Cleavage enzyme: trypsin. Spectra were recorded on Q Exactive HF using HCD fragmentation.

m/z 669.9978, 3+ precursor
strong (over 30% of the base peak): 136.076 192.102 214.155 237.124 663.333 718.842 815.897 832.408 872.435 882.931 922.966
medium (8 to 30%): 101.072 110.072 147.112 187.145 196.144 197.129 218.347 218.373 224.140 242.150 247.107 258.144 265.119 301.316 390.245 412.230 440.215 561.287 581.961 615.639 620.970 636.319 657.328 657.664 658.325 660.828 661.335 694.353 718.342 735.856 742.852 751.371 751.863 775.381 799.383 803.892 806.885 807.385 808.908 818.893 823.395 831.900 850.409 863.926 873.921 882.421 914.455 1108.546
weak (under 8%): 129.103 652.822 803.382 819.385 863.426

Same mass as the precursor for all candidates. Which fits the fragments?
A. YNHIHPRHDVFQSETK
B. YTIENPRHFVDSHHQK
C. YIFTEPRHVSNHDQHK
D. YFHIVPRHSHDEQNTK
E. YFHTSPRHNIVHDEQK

The answer is B, YTIENPRHFVDSHHQK.

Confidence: 0.99
Fragment ions:
136.076,Imm-Y
872.435,y14^2
832.408,y7-18
237.124,a2
815.897,y13^2
922.966,y15^2
265.119,b2
694.353,y11^2
751.371,y12^2
110.072,Imm-H
636.319,y5
412.230,y3
863.926,y14-17^2
807.385,y13-17^2
247.107,b2-18
850.409,y7
742.852,y12-17^2
718.342,b6
914.455,y15-17^2
806.885,y13-18^2
147.112,y1
258.144,y2-17
615.639,y15^3
101.072,Imm-Q
581.961,y14^3
129.103,y1-18
863.426,y14-18^2